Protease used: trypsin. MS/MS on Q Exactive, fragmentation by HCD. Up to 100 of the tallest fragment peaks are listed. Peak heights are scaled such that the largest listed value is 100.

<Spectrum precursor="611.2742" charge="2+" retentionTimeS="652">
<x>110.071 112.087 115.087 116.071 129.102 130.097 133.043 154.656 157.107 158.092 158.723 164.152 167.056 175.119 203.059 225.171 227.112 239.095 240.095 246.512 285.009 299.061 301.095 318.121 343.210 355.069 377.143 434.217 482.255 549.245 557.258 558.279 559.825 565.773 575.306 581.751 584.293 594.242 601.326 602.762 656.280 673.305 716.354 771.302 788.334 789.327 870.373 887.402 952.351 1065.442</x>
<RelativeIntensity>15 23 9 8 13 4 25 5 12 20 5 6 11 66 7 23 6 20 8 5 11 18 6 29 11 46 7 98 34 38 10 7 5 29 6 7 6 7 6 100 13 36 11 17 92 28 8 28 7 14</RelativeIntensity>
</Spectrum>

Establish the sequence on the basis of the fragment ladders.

The 2+ precursor at m/z 611.2742 corresponds to a neutral mass of 1220.534 Da.

y series | from C-terminus | start H2O + H+ (19.018):
y1 175.119: +156.101 = R
y3 434.217: +259.098 = a gap consistent with C(+57.02) + V, or M + Q
y4 549.245: +115.028 = D
y? 952.351: +403.106 = a gap (residues unknown)
y? 1065.442: +113.091 = L/I
Last y ion to MH+: 156.10 = R

Here is the b series, read from the N-terminus and starting from a proton (1.007):
b? 558.279: +557.272 = a gap (residues unknown)
b? 673.305: +115.026 = D
b? 788.334: +115.029 = D
b? 887.402: +99.068 = V
Between the last b ion and the whole peptide (MH+ - H2O): 316.13 = a gap consistent with C(+57.02) + R

Given the precursor mass, the b ion at 558.279 and the y ion at 952.351 break bonds that are 288.08 apart: a gap consistent with C(+57.02) + Q
Given the precursor mass, the b ion at 887.402 and the y ion at 175.119 break bonds that are 160.03 apart: C(+57.02)

Putting the steps together: RL<gap 288.08>DDVC[Carbamidomethyl]R. This is not a full sequence. L is written for L/I.

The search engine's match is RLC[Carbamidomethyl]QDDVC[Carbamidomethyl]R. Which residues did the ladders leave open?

288.08 Da is C[Carbamidomethyl]Q, whose residues add up to 288.089.
Its calculated mass is 1220.539 Da, and the precursor gives 1220.534.

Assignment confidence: near certain, 99%
Fragment ions:
m/z 112.09: imm R-NH3
m/z 133.04: imm C(cam)
m/z 157.11: y(1)-H2O
m/z 158.09: y(1)-NH3
m/z 175.12: y(1)
m/z 318.12: y(2)-NH3
m/z 434.22: y(3)
m/z 549.25: y(4)
m/z 558.28: b(4)
m/z 602.76: p-NH3²⁺
m/z 656.28: b(5)-NH3
m/z 673.31: b(5)
m/z 771.30: b(6)-NH3
m/z 788.33: b(6)
m/z 870.37: b(7)-NH3
m/z 887.40: b(7)
m/z 952.35: y(7)
m/z 1065.44: y(8)